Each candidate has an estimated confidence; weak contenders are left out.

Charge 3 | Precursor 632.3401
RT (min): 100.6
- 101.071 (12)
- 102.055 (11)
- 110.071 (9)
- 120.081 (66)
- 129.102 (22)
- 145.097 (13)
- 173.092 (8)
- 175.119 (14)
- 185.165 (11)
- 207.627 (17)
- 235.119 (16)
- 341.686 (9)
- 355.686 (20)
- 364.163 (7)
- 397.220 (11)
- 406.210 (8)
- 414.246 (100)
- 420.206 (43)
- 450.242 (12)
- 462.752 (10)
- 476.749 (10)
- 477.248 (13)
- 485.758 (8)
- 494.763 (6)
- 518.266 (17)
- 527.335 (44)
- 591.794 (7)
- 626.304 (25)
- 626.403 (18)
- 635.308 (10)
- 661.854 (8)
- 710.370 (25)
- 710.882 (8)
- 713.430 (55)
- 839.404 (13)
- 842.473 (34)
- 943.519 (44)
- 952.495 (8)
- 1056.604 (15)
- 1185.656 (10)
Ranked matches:
1. (fo)-TAFKPHELTESVLPAAR	tentative
2. TAFK(fo)PHELTESVLPAAR	doubtful
Identified fragments, taking the likeliest candidate:
y(1) 175.12
y(4) 414.25
y(4)++ 207.63
y(5) 527.34
y(6) 626.40
y(7) 713.43
y(8) 842.47
y(9) 943.52
y(10) 1056.60
y(11) 1185.66
y(12)++ 661.85
b(6)++ 355.69
b(7) 839.40
b(7)++ 420.21
b(8) 952.50
b(8)++ 476.75
b(10)++ 591.79
b(11)++ 635.31
y(4)-NH3 397.22
b(9)-H2O++ 518.27
b(11)-H2O++ 626.30
a(1) 102.06
a(2) 173.09
int. PH 235.12
int. PHE 364.16
int. PHEL 477.25
imm. H 110.07
imm. F 120.08

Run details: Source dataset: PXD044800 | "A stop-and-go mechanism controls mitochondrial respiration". The sample was taken from Saccharomyces cerevisiae. Digestion was done with trypsin. For these measurements the instrument was Orbitrap Exploris 480.